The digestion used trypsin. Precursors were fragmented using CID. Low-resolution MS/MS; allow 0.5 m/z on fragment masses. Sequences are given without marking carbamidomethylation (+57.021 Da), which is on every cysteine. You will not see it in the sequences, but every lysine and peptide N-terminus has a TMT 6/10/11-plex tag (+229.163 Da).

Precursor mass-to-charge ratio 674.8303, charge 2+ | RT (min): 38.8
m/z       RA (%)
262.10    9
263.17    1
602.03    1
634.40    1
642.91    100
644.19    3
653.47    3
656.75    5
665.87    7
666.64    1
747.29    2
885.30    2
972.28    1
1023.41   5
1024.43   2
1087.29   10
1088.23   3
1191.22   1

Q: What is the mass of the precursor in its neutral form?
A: Multiplying (m/z − 1.00728) by 2 gives a neutral mass of 1347.646 Da.

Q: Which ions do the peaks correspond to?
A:
b7	1087.29
y2	262.10
precursor-H2O++	665.87
b7 isotope	1088.23
b4	747.29

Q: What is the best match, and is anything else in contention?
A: M(+15.99)SPWPQDSR - confident

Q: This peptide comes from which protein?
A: Disks large-associated protein 2 (DLGAP2, Q9P1A6, Homo sapiens), residues 649 to 657; the same sequence is also encoded elsewhere (other genes: 1).

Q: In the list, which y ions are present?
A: y2.